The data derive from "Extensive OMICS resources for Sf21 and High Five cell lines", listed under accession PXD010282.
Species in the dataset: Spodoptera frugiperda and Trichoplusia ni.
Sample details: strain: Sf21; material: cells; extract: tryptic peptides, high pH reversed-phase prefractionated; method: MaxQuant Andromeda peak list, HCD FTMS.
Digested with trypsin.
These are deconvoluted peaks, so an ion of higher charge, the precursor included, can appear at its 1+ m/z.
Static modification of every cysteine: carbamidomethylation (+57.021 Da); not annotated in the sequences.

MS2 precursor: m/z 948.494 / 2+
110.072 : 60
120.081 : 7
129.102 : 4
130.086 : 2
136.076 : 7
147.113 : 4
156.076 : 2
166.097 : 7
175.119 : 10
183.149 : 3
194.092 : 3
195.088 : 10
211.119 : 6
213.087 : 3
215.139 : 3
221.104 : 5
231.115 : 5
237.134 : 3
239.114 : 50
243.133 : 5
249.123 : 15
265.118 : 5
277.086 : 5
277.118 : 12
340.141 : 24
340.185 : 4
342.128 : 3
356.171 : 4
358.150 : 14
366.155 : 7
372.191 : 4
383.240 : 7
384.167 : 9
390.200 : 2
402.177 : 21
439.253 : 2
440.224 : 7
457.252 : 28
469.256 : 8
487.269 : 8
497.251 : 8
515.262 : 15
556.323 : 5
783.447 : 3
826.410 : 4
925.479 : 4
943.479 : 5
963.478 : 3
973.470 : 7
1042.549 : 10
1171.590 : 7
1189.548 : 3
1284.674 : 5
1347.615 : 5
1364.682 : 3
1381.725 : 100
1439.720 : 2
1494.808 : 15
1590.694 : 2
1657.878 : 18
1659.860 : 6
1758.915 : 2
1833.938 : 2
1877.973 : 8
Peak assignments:
mz,ion
110.072,Imm-H
136.076,Imm-Y
175.119,y1
211.119,a2
215.139,internal-LE-CO
221.104,b2-H2O
239.114,b2
243.133,internal-LE
265.118,internal-TY
340.185,internal-PLE
384.167,b3-H2O
402.177,b3
439.253,internal-PLEV
440.224,y4-NH3
457.252,y4
487.269,a4
497.251,b4-H2O
515.262,b4
556.323,y5
783.447,y7
943.479,y8
1042.549,y9
1171.590,y10
1284.674,y11
1381.725,y12
1494.808,y13
1657.878,y14
1758.915,y15
Proposed sequence: HTYLPLEVCNIVPGQR (99%)
Elemental formula: C84H134N24O24S
Monoisotopic mass: 1894.9724 Da
Bond coverage: 12 of 15
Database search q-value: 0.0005
Measured neutral mass: 1894.973 Da
Order taken from the database: N10-I11, P13-Q15